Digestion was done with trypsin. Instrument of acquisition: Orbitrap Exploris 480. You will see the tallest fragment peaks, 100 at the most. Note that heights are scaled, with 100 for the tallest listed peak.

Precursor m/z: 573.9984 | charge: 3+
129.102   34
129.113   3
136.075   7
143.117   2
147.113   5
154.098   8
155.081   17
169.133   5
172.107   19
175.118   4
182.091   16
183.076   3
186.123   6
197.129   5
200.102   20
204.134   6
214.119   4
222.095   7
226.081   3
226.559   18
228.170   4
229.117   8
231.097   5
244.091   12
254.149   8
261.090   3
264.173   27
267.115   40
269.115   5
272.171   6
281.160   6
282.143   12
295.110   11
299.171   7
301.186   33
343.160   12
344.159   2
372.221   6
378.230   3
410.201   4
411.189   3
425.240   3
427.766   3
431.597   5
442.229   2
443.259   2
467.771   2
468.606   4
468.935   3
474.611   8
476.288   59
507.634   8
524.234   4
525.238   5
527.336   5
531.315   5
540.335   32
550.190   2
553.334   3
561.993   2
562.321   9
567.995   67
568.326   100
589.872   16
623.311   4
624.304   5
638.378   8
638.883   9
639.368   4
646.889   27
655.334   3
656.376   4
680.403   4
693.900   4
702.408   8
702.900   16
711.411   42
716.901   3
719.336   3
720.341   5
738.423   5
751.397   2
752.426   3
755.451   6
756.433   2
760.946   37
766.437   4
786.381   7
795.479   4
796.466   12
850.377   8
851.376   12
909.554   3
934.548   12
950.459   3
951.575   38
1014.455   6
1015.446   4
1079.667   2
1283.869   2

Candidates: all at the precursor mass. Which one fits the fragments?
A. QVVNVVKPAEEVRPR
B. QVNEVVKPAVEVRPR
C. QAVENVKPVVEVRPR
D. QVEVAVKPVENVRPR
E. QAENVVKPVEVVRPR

The answer is C, QAVENVKPVVEVRPR. Counting the matched b and y ions gives 6 for A, 8 for B, 19 for C, 5 for D and 15 for E.

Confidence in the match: very strong
Matched peaks: precursor-NH3³⁺ = 568.326, precursor-H2O³⁺ = 567.995, y8²⁺ = 476.288, y12²⁺ = 711.411, y8 = 951.575, y13²⁺ = 760.946, y9²⁺ = 540.335, y11²⁺ = 646.889, y4²⁺ = 264.173, b2 = 200.102, a2 = 172.107, y12-NH3²⁺ = 702.900, y10²⁺ = 589.872, b2-H2O = 182.091, y8-NH3 = 934.548, y14²⁺ = 796.466, int(EN) = 244.091, int(VEN) = 343.160, b3-NH3 = 282.143, y5-H2O = 638.378, y13³⁺ = 507.634, y12-H2O²⁺ = 702.408, y12³⁺ = 474.611, int(VE) = 229.117, b3 = 299.171, int(NV-CO) = 186.123, y6 = 755.451, b3-H2O = 281.160, y2 = 272.171, b6-NH3 = 624.304, y4 = 527.336, y6-NH3 = 738.423, y14³⁺ = 531.315, int(PV-CO) = 169.133, int(PV) = 197.129, int(VK) = 228.170, int(NV) = 214.119, int(PVVEVR) = 680.403, y5 = 656.376, b4-H2O = 410.201, y1 = 175.118, b6-H2O = 623.311, b2-NH3 = 183.076, int(EN-H2O) = 226.081, b4-NH3 = 411.189, y13-NH3²⁺ = 752.426, immonium R = 129.113, y7²⁺ = 427.766, int(PVVE) = 425.240, y6²⁺ = 378.230, y9 = 1079.667, int(VENV) = 442.229, y8-NH3²⁺ = 467.771
Likely interfering peptide: MYMEM(ox)AAPGK/2 at m/z 572.74, with y1 = 147.113, y2 = 204.134, b2 = 295.110, y3 = 301.186, y4 = 372.221, y5 = 443.259, y7 = 719.336, y8 = 850.377